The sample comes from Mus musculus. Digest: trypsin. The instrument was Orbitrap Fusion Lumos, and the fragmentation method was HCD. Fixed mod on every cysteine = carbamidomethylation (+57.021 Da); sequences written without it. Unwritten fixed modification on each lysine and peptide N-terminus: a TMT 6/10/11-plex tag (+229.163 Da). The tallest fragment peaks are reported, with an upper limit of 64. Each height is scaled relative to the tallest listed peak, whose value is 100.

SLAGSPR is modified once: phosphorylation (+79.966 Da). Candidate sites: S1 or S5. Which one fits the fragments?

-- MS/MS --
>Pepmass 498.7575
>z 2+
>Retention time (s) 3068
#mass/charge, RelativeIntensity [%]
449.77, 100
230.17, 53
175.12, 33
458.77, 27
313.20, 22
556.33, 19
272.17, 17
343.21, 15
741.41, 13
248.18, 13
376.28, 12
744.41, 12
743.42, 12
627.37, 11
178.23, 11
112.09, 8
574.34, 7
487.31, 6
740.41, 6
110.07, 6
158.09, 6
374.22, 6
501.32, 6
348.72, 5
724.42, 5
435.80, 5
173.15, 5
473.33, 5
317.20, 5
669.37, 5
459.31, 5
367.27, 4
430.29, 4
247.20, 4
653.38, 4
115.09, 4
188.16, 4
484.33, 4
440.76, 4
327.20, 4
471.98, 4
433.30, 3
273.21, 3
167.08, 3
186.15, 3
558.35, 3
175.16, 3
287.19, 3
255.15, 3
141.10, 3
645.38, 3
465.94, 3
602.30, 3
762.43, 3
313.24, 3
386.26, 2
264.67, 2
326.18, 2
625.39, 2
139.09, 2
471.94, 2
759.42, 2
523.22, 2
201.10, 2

The modification is on S5: SLAGS(+79.97)PR. b1 at 317.20, b2 at 430.29 and b3 at 501.32: consistent with S5, not with S1.

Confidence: 90%
Labelled peaks:
* 449.77 = prec-H3PO4^2
* 230.17 = tag ion
* 175.12 = y1
* 272.17 = y2
* 627.37 = b5-H3PO4
* 112.09 = Imm-R-NH3
* 158.09 = y1-NH3
* 501.32 = b3
* 724.42 = b6-H3PO4
* 473.33 = a3
* 317.20 = b1
* 430.29 = b2
* 558.35 = b4
* 255.15 = y2-NH3